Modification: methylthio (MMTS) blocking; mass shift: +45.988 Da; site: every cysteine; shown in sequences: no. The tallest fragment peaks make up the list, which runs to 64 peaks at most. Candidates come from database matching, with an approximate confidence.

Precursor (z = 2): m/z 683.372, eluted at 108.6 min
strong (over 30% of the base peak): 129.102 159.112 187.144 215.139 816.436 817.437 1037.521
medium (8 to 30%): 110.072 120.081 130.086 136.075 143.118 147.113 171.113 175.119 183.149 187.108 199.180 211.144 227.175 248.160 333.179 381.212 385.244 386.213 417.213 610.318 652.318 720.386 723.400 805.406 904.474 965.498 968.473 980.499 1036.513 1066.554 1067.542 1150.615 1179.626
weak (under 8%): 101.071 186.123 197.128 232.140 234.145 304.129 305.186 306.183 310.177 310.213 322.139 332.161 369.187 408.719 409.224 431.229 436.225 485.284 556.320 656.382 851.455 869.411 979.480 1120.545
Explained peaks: 147.113 (y1+); 234.145 (y2+); 381.212 (y3+); 610.318 (y5+); 723.400 (y6+); 851.455 (y7+); 965.498 (y8+); 1066.554 (y9+); 1179.626 (y10+); 187.108 (b2+); 129.102 (y1-H2O+); 130.086 (y1-NH3+); 159.112 (a2+); 101.071 (immonium Q); 120.081 (immonium F)
Candidate: SVLTNQLTQFSK (confident, 99%)
Mods: none
Chemical formula: C60H100N16O20
Theoretical neutral mass: 1364.7300 Da
Backbone bonds with an ion: 9 of 11
Organism: Saccharomyces cerevisiae
Precursor neutral mass: 1364.729 Da
Stretches of unproven order: S1-V2, T8-Q9

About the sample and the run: Organism: Saccharomyces cerevisiae. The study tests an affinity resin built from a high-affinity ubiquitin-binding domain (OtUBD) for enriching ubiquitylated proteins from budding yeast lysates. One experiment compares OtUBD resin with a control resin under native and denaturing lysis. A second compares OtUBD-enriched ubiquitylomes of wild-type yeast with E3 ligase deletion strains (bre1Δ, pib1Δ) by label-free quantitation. Experimental condition: material: whole cell lysate, affinity pulldown eluate; medium: YPD; time: mid-exponential phase. Proteolysis: trypsin. Instrument: Q Exactive.